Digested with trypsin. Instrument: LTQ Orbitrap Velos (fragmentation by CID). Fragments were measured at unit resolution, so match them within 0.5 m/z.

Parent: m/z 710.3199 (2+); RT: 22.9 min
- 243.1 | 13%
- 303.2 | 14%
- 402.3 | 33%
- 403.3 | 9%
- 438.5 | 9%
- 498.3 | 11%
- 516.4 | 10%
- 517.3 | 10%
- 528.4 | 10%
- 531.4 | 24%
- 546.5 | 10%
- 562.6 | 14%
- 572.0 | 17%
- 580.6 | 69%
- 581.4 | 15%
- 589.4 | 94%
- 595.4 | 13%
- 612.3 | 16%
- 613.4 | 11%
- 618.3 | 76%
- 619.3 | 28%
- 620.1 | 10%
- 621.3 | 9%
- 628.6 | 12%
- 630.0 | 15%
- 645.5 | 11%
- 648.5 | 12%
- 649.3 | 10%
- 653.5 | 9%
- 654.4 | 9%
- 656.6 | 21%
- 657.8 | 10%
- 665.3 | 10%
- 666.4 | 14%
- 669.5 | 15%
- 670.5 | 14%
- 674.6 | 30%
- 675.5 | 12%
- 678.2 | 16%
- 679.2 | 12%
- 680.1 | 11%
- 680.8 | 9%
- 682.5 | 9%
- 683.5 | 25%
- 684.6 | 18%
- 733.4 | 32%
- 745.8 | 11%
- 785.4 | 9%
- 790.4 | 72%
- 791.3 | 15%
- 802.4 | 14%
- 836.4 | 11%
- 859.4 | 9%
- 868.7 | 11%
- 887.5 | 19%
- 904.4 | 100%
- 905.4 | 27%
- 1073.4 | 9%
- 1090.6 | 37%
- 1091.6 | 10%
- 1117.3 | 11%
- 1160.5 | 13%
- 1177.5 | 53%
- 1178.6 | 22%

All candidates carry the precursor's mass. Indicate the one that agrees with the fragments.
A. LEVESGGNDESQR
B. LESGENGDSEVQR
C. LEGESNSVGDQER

B
Number of matched b and y ions: 7 for A, 17 for B and 8 for C.

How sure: firm
Peak identities:
ion	m/z
b(2)	243.1
y(2)	303.2
y(3)	402.3
y(3) isotope	403.3
b(5)-H2O	498.3
b(5)	516.4
y(9)++	517.3
y(4)	531.4
y(11)++	589.4
b(6)-H2O	612.3
y(5)	618.3
y(5) isotope	619.3
y(6)	733.4
b(8)-NH3	785.4
y(7)	790.4
y(7) isotope	791.3
b(8)	802.4
y(8)	904.4
y(8) isotope	905.4
y(10)	1090.6
y(10) isotope	1091.6
y(11)-NH3	1160.5
y(11)	1177.5
y(11) isotope	1178.6